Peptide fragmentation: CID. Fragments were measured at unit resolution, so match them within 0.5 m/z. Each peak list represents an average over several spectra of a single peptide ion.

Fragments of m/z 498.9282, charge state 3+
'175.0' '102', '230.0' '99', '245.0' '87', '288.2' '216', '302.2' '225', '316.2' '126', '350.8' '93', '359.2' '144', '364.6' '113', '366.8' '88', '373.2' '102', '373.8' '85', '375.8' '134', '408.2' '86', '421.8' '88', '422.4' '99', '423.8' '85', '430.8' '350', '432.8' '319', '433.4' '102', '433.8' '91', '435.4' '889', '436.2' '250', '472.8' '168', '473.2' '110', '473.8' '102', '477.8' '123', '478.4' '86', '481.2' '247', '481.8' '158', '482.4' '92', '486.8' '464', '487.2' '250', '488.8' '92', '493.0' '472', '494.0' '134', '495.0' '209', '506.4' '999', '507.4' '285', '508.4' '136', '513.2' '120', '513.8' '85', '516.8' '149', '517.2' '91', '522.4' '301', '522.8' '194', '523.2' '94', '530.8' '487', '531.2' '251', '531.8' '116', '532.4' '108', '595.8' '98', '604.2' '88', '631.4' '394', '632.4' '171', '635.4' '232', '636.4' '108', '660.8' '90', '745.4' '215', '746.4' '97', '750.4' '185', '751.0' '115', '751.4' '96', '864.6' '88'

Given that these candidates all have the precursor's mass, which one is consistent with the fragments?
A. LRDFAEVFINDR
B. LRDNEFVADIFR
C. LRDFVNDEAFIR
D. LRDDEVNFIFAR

C. b and y ions matched: 7 for A, 6 for B, 20 for C and 7 for D.

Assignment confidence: 0.99
Assignments:
506.4,y4
435.4,y3
530.8,b9(2+)
493.0,precursor-18(3+)
631.4,b5
430.8,b7(2+)
432.8,y7(2+)
507.4,y4 13C
436.2,y3 13C
635.4,y5
288.2,y2
745.4,b6
750.4,y6
632.4,b5 13C
375.8,y6(2+)
316.2,b5(2+)
636.4,y5 13C
373.2,b6(2+)
746.4,b6 13C
660.8,b11(2+)